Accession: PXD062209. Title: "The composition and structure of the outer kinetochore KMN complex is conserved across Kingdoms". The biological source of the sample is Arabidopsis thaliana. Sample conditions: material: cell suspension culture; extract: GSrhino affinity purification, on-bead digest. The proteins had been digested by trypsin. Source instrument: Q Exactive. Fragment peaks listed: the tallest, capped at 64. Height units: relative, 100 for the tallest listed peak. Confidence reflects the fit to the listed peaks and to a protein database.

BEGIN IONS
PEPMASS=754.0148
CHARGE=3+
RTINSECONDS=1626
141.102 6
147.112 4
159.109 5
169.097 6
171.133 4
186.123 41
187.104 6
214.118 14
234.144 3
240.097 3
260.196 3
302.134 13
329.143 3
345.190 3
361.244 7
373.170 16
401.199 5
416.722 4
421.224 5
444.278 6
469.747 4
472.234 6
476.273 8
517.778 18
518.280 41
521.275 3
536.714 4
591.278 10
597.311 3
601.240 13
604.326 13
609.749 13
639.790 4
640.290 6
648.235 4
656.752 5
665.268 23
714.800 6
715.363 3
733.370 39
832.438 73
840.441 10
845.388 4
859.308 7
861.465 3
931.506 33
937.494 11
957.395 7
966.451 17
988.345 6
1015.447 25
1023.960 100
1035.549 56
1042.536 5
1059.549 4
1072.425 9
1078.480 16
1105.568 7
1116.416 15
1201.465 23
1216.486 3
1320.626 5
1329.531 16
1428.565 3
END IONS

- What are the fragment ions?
  y1 (147.112) | y2 (260.196) | y3 (361.244) | y4 (476.273) | y5 (604.326) | y6 (733.370) | y7 (832.438) | y7++ (416.722) | y8 (931.506) | y14++ (845.388) | y16++ (966.451) | y17++ (1023.960) | b2 (214.118) | b3 (329.143) | b8 (957.395) | b9 (1072.425) | b9++ (536.714) | b10 (1201.465) | b10++ (601.240) | b11 (1329.531) | b11++ (665.268) | b12++ (714.800) | y6-H2O (715.363) | y9-NH3 (1042.536) | y9-H2O++ (521.275) | y17-NH3++ (1015.447) | b11-NH3++ (656.752) | a2 (186.123)

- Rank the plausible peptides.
  NVDNQRDDDEQVVEQDTLK
Certainty: firm, 99%

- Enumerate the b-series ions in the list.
  b2, b3, b8, b9, b10, b11 and b12.

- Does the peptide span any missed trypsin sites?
  After R6; 1 in total.

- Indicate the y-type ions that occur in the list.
  y1, y2, y3, y4, y5, y6, y7, y8, y14, y16 and y17.